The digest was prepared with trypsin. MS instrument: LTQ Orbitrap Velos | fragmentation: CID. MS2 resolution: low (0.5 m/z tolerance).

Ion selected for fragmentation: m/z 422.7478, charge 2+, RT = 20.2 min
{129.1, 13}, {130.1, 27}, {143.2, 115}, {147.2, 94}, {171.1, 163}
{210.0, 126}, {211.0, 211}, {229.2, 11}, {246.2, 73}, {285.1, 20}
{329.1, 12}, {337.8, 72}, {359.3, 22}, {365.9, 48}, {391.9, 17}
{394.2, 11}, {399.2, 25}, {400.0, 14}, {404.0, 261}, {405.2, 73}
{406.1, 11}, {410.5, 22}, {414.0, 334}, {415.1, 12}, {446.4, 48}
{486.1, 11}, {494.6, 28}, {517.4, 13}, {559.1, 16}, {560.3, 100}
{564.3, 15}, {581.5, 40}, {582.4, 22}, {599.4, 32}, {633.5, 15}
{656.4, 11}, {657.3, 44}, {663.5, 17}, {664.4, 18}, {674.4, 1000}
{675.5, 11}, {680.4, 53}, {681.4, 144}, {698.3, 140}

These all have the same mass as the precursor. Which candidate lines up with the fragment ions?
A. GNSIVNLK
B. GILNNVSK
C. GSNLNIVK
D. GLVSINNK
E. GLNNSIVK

Answer: E

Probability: 0.99
Peak labels: 147.2 y1, 246.2 y2, 359.3 y3, 446.4 y4, 560.3 y5, 674.4 y6, 337.8 y6 2+, 171.1 b2, 399.2 b4, 599.4 b6, 130.1 y1-NH3, 680.4 b7-H2O, 681.4 b7-NH3, 143.2 a2, 414.0 parent-H2O 2+, 675.5 y6 M+1